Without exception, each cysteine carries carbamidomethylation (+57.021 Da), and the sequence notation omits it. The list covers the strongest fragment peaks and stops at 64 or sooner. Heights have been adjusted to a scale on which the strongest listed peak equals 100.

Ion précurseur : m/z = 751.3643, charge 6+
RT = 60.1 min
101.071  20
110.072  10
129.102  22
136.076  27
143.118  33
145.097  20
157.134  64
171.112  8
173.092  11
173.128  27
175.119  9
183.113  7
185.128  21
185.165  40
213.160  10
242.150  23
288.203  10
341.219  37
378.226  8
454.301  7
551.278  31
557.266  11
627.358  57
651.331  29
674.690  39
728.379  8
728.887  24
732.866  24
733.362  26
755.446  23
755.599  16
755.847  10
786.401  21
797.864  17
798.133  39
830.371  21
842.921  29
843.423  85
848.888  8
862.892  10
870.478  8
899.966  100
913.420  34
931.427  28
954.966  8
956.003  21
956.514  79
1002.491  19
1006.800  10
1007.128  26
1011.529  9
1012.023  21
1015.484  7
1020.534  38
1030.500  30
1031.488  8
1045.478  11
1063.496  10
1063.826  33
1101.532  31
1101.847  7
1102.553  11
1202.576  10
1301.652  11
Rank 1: ALCDRDVTVTAIGIGDMFHEKHESENLYSIACDKPQQVR (0.90)
Modified residues: only the fixed ones | Formula: C191H304N56O64S3 | Calculated mass: 4502.1417 Da | Intensity explained: 44% | Protein: Collagen alpha-2(VI) chain (COL6A2, P12110) | Position in protein: 746-784 | Order taken from the database: A1-L2, C3-V7, T10-A11, G13-I14, G15-L27, S29-I30, A31-C32, P35-V38
Identified fragments:
175.119: y1
627.358: y5
755.446: y6
378.226: y6++
870.478: y7
1101.532: y9
551.278: y9++
1301.652: y11
651.331: y11++
732.866: y12++
1006.800: y25+++
1063.496: y27+++
185.128: b2
830.371: b7
931.427: b8
1030.500: b9
1202.576: b11
913.420: b8-H2O
557.266: b10-H2O++
157.134: a2
242.150: internal-AIG
341.219: internal-IGIG
101.071: imm. Q
110.072: imm. H
136.076: imm. Y
733.362: y12++ M+1
1007.128: y25+++ M+1
1063.826: y27+++ M+1

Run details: This sample is of Homo sapiens origin. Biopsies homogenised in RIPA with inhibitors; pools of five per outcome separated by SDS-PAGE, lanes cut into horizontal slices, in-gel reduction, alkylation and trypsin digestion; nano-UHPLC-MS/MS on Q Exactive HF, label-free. Protein digestion was performed with trypsin. Which instrument? Q Exactive HF.